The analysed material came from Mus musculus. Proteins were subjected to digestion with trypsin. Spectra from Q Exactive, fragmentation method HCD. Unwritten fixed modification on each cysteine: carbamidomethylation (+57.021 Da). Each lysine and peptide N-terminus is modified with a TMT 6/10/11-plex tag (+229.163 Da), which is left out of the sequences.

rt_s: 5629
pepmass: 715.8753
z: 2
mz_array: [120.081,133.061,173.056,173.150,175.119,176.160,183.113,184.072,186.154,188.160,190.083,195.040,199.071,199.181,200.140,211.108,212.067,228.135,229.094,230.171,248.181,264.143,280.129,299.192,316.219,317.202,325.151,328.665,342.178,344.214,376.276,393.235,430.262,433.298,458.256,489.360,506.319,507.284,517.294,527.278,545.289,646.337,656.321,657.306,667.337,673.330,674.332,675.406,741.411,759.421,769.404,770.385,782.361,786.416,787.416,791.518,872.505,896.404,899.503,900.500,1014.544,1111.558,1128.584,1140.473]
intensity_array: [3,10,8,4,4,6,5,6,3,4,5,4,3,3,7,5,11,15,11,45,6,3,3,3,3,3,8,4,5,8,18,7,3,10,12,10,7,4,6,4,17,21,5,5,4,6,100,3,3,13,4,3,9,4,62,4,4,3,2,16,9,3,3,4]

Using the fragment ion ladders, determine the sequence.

The 2+ precursor at m/z 715.8753 corresponds to a neutral mass of 1429.736 Da.

The b ions, taken from the N-terminus, build up from a proton (1.007):
b1 344.214: +343.207 = N with the terminal +229.16
b2 458.256: +114.042 = N
b3 545.289: +87.033 = S
b4 674.332: +129.043 = E
b5 787.416: +113.084 = L/I
b6 900.500: +113.084 = L/I
b7 1014.544: +114.044 = N
b8 1128.584: +114.040 = N
From the end of the b ladder to the whole peptide (MH+, less water): 284.15 = a gap that fits Q + R (order open)

Result: NNSELLNN[gap 284.15], incomplete where a mass is shown. L stands for leucine or isoleucine, which have the same mass.

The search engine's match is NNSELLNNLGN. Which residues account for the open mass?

LGN weighs 284.148, for the gap of 284.15.
Whole peptide: calculated 1429.736 Da, measured 1429.736.

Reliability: 99%
Peak assignments: y1 (133.061); y2-NH3 (173.056); y2 (190.083); int. LN-CO (200.140); int. LN (228.135); int. NN (229.094); intact tag (230.171); a1 (316.219); int. LNN (342.178); b1 (344.214); a2 (430.262); b2 (458.256); a3 (517.294); b3-H2O (527.278); b3 (545.289); a4 (646.337); b4-H2O (656.321); b4-NH3 (657.306); b4 (674.332); a5 (759.421); b5-H2O (769.404); b5-NH3 (770.385); b5 (787.416); a6 (872.505); b6 (900.500); b7 (1014.544); b8-NH3 (1111.558); b8 (1128.584)